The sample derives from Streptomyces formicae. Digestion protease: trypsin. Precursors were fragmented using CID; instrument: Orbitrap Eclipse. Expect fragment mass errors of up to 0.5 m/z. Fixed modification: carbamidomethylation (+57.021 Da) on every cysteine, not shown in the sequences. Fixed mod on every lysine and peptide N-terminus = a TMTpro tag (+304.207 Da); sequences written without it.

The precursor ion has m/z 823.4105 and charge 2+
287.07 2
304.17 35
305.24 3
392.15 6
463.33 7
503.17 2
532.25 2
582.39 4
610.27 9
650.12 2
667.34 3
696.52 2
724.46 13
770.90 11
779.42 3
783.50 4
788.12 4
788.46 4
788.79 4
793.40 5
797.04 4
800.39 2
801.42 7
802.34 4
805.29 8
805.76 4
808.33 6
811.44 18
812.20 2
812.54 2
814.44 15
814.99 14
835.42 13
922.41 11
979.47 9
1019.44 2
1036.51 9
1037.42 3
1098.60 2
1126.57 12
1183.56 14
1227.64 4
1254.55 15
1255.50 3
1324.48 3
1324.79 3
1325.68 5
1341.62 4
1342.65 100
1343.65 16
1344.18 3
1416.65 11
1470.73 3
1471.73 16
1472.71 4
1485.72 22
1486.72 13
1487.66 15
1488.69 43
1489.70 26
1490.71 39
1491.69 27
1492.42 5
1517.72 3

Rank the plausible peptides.
* SAFNSPAFTDER, probability 0.99

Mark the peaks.
y2-NH3 = 287.07 | y2 = 304.17 | b1 = 392.15 | b2 = 463.33 | y4-NH3 = 503.17 | a3 = 582.39 | b3 = 610.27 | y5 = 667.34 | b4 = 724.46 | a5 = 783.50 | b5-H2O = 793.40 | b5 = 811.44 | precursor-H2O++ = 814.44 | y7 = 835.42 | y8 = 922.41 | b7 = 979.47 | y9-NH3 = 1019.44 | y9 = 1036.51 | y9 isotope = 1037.42 | a8 = 1098.60 | b8 = 1126.57 | y10 = 1183.56 | b9 = 1227.64 | y11 = 1254.55 | y11 isotope = 1255.50 | b10-H2O = 1324.79 | b10-NH3 = 1325.68 | b10 = 1342.65 | b10 isotope = 1343.65 | b11 = 1471.73 | b11 isotope = 1472.71

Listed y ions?
y2, y5, y7, y8, y9, y10 and y11.